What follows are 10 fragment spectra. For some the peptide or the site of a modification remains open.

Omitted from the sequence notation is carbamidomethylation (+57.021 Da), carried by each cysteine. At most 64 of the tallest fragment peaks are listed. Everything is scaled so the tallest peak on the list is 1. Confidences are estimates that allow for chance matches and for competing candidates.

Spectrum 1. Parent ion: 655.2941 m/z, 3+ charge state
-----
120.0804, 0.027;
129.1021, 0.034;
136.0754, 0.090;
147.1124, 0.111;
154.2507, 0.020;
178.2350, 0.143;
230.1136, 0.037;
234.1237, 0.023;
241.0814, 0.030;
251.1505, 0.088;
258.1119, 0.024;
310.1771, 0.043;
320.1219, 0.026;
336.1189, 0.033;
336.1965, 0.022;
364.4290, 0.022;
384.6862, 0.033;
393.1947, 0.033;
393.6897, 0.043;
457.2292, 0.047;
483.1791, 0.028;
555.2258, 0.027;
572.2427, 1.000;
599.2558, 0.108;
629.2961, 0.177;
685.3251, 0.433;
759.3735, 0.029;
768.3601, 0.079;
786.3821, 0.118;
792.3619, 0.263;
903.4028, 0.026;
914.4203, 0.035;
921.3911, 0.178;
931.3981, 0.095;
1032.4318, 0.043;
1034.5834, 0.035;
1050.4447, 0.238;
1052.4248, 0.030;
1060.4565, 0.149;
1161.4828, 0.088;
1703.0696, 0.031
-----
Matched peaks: {"572.2427": "b5", "685.3251": "b6", "792.3619": "y6", "1050.4447": "y8", "921.3911": "y7", "629.2961": "y5", "786.3821": "b7", "147.1124": "y1", "136.0754": "immonium Y", "1161.4828": "y9-17", "768.3601": "b7-18", "310.1771": "y2", "393.6897": "b7^2", "1032.4318": "y8-18", "230.1136": "TQ internal", "914.4203": "b8", "129.1021": "y1-18", "336.1189": "YGD internal", "384.6862": "b7-18^2", "120.0804": "immonium F", "555.2258": "b5-17", "903.4028": "y7-18", "320.1219": "GDF internal"}
Match: RNADDITQEEYGDFYK
Probability: 0.99
Next best: none in contention
Matched intensity: 77%; Observed mass: 1962.860 Da

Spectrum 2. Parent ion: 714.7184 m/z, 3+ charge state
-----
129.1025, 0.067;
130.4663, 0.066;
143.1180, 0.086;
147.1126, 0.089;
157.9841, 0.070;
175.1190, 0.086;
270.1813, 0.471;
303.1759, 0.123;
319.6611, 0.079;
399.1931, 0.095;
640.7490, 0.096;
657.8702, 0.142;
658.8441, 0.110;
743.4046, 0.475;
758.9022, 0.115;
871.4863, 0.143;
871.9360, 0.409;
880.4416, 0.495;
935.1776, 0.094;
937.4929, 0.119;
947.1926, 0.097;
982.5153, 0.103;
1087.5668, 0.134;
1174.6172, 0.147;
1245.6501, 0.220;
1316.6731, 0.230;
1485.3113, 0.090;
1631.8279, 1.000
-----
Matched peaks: {"1631.8279": "y15", "880.4416": "y16^2", "743.4046": "y6", "270.1813": "b3", "871.9360": "y16-17^2", "1316.6731": "y12", "1245.6501": "y11", "1174.6172": "y10", "871.4863": "y7", "1087.5668": "y9", "303.1759": "y2", "758.9022": "y14^2", "658.8441": "y12^2", "175.1190": "y1", "129.1025": "a2"}
Match: VGIIQN[Deamidated]SIAASTDKPITEQR
Probability: 0.80
Next best: VGIIQ[Deamidated]NSIAASTDKPITEQR, 0.10
Protein's organism: Trichoplusia ni; Observed mass: 2141.133 Da

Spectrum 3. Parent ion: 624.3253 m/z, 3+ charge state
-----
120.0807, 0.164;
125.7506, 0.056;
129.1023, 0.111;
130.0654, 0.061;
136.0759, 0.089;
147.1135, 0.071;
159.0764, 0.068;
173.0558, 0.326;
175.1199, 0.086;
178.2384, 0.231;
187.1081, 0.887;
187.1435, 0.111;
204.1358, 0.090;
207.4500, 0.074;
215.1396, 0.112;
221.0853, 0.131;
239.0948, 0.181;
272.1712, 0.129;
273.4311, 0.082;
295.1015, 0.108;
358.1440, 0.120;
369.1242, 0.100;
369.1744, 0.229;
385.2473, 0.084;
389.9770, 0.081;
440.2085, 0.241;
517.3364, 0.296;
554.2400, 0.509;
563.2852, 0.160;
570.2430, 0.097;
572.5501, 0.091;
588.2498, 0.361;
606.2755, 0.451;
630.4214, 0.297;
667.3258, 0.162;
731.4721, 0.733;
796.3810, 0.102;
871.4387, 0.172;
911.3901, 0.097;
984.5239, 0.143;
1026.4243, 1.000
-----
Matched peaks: {"1026.4243": "b9", "731.4721": "y7", "554.2400": "b5", "630.4214": "y6", "517.3364": "y5", "667.3258": "b6", "129.1023": "y1-18", "911.3901": "b8", "385.2473": "TIVA internal", "147.1135": "y1"}
Match: AMDHVIEDDITIVATVK via the M+1 peak
Probability: 0.99
Next best: none in contention
Matched intensity: 39%; Protein's organism: Trichoplusia ni; Observed mass: 1869.954 Da (M+1 peak)

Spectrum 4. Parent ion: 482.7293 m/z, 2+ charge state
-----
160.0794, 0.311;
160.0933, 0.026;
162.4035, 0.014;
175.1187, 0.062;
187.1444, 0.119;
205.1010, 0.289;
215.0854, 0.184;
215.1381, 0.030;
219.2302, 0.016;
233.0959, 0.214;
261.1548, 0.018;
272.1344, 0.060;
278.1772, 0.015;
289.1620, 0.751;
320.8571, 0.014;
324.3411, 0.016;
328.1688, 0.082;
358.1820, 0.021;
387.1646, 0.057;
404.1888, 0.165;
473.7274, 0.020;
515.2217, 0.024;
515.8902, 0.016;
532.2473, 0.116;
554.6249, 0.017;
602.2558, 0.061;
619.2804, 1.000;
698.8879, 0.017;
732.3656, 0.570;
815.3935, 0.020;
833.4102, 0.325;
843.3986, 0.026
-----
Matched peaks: {"619.2804": "y5", "289.1620": "y2", "732.3656": "y6", "833.4102": "y7", "205.1010": "a2", "233.0959": "b2", "215.0854": "b2-18", "404.1888": "y3", "187.1444": "TI-28 internal", "532.2473": "y4", "328.1688": "b3-18", "175.1187": "y1", "602.2558": "y5-17", "272.1344": "y2-17", "387.1646": "y3-17", "215.1381": "TI internal", "515.2217": "y4-17", "473.7274": "prec-18^2", "815.3935": "y7-18"}
Match: MTISQN[Deamidated]NR
Probability: 0.98
Next best: none in contention
Matched intensity: 89%; Protein's organism: Trichoplusia ni; Observed mass: 963.444 Da

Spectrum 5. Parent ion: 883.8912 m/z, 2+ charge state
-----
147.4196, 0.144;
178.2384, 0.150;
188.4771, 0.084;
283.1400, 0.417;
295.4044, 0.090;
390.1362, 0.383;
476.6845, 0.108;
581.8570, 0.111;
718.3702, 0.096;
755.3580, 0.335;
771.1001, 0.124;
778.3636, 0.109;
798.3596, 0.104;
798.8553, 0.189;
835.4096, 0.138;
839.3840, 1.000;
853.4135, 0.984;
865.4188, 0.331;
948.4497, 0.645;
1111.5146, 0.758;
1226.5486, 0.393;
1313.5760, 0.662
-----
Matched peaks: {"1111.5146": "y10", "1313.5760": "y12", "948.4497": "y9", "283.1400": "PGQ internal", "1226.5486": "y11", "798.8553": "y15^2 iso1", "778.3636": "y7", "798.3596": "y15^2"}
Match: GNPGQSN[Deamidated]YGLANSAMER
Probability: 0.90
Next best: none in contention
Matched intensity: 45%; Observed mass: 1765.768 Da

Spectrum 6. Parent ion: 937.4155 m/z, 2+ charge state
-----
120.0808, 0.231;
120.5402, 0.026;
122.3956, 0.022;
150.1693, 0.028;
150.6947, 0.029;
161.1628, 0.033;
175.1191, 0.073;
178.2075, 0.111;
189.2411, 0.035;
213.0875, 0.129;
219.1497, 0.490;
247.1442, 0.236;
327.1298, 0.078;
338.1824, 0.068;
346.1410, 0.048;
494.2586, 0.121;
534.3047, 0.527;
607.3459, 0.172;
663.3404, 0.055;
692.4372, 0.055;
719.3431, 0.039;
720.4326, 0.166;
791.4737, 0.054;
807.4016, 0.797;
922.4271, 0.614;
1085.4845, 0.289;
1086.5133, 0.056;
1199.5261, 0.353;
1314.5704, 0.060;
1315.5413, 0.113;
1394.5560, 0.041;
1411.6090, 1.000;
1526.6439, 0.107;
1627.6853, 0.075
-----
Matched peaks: {"1411.6090": "y12", "807.4016": "y7", "922.4271": "y8", "534.3047": "y4", "219.1497": "a2", "1199.5261": "y10", "1085.4845": "y9", "247.1442": "b2", "120.0808": "immonium F", "213.0875": "DP internal", "1526.6439": "y13", "327.1298": "PDN internal", "1627.6853": "y14", "175.1191": "y1", "338.1824": "y2", "1314.5704": "y11", "663.3404": "y5"}
Match: VFTDPDNYDGSEPVYR
Probability: 0.99
Next best: none in contention
Matched intensity: 82%; Protein's organism: Trichoplusia ni; Observed mass: 1872.816 Da

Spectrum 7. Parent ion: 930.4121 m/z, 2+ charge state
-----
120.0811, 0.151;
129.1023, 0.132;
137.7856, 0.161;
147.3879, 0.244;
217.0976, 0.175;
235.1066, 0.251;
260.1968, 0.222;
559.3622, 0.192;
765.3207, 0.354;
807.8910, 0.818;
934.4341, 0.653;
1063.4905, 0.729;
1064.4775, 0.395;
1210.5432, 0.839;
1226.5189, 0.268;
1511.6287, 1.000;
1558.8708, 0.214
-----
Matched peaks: {"1511.6287": "y13", "1210.5432": "y10", "1063.4905": "y9", "934.4341": "y8", "235.1066": "b2", "260.1968": "y2", "217.0976": "b2-18", "120.0811": "immonium F", "129.1023": "y1-18"}
Match: FSIDDAFEEETDEAIK via the M+1 peak
Probability: 0.90
Next best: none in contention
Matched intensity: 61%; Observed mass: 1858.810 Da (M+1 peak)

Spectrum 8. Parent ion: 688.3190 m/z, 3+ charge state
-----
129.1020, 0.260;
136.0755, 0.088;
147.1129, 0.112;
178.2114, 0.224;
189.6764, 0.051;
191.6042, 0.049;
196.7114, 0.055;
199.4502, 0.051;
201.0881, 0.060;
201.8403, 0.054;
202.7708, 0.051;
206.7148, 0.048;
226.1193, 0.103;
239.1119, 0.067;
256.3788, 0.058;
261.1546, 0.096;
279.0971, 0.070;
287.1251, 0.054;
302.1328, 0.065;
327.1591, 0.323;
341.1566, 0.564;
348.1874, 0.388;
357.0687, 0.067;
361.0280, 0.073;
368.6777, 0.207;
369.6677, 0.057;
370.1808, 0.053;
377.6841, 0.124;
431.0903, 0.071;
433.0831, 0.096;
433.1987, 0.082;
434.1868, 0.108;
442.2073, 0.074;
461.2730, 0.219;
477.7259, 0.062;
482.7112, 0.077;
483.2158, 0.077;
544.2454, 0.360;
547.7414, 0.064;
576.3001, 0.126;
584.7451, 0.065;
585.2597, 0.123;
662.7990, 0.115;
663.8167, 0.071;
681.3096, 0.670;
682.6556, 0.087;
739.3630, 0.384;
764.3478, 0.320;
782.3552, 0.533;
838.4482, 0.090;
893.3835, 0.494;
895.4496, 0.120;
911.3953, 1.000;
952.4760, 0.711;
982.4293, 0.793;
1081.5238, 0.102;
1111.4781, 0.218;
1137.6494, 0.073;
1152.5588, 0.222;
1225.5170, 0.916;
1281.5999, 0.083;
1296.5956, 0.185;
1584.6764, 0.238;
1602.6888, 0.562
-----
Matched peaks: {"911.3953": "b8", "1225.5170": "b12", "982.4293": "b9", "952.4760": "y9", "681.3096": "b6", "341.1566": "b6^2", "1602.6888": "b15", "782.3552": "b7", "893.3835": "b8-18", "348.1874": "y3", "739.3630": "y6", "544.2454": "b5", "764.3478": "b7-18", "129.1020": "y1-18", "1584.6764": "b15-18", "1152.5588": "y11", "461.2730": "y4", "1111.4781": "b10", "576.3001": "y5", "895.4496": "y8", "662.7990": "b13^2", "147.1129": "y1", "1081.5238": "y10", "261.1546": "y2", "136.0755": "immonium Y", "682.6556": "prec-17^3", "1281.5999": "y12", "483.2158": "b9-17^2", "482.7112": "b9-18^2", "279.0971": "YD internal", "239.1119": "HT internal", "584.7451": "b11^2", "302.1328": "TEA internal", "201.0881": "EA internal", "370.1808": "y6^2"}
Match: [Carbamyl]-GTRGEHTEAEGGVYDISNK
Probability: 0.90
Next best: none in contention
Matched intensity: 79%; Observed mass: 2061.935 Da

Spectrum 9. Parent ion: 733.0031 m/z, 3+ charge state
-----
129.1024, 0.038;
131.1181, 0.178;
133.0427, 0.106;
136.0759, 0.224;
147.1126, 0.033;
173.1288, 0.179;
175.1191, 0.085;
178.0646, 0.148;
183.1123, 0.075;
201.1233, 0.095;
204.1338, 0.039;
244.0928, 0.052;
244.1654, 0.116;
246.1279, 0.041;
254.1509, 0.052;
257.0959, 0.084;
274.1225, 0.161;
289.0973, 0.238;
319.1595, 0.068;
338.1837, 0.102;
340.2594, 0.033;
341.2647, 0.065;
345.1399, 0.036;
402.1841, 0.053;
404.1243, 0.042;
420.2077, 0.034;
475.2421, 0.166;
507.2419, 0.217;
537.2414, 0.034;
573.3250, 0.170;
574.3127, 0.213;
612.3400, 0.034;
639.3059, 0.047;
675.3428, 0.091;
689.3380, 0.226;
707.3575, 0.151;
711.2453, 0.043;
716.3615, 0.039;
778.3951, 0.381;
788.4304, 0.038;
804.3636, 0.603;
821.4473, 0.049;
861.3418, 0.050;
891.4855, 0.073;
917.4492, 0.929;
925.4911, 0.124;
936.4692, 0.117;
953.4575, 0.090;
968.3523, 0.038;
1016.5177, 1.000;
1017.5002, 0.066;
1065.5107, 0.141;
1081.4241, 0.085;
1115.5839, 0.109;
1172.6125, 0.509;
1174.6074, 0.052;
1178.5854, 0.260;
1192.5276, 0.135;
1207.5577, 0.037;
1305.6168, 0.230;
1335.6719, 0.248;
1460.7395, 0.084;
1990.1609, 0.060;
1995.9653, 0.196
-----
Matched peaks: {"1016.5177": "y8", "917.4492": "y7", "804.3636": "y6", "1172.6125": "y10", "1335.6719": "y11", "289.0973": "CQ internal", "689.3380": "y5", "136.0759": "immonium Y", "574.3127": "y4", "475.2421": "y3", "274.1225": "b2", "1115.5839": "y9", "133.0427": "immonium C(cam)", "338.1837": "y2", "175.1191": "y1", "1081.4241": "b10", "402.1841": "b3", "244.0928": "QD internal", "861.3418": "b8", "404.1243": "CQD internal", "246.1279": "a2", "345.1399": "QDT internal"}
Match: LCQDTGGEYGVVLDDVHYR via the M+1 peak
Probability: 0.99
Next best: none in contention
Matched intensity: 56%; Observed mass: 2195.987 Da (M+1 peak)

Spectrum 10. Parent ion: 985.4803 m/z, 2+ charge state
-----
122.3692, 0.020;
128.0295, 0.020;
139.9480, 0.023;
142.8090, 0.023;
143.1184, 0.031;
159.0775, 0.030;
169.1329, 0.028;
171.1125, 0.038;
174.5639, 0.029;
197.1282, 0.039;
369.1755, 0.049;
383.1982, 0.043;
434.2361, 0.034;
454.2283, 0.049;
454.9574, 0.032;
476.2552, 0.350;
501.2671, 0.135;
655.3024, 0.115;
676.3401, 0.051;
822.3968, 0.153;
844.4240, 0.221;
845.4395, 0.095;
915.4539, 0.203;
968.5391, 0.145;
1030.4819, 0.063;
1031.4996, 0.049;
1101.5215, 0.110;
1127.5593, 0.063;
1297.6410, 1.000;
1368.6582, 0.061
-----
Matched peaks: {"1297.6410": "y13", "476.2552": "y4", "844.4240": "y8", "915.4539": "y9", "655.3024": "b8-18", "1101.5215": "y11", "1030.4819": "y10", "1368.6582": "y14", "676.3401": "y6", "369.1755": "PAAE internal", "454.2283": "PVADA internal", "197.1282": "PV internal", "171.1125": "b2", "143.1184": "a2", "159.0775": "AS internal", "169.1329": "PV-28 internal"}
Match: GLASGDTAPVADAPAAEPTMK
Probability: 0.90
Next best: none in contention
Matched intensity: 74%; Protein's organism: Trichoplusia ni; Observed mass: 1968.946 Da

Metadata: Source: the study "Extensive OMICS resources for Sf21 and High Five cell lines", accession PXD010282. The study's record names Spodoptera frugiperda and Trichoplusia ni. Proteins were proteolysed with trypsin. Peaks come from MaxQuant's processed lists, in which most multiply charged fragments are given as 1+.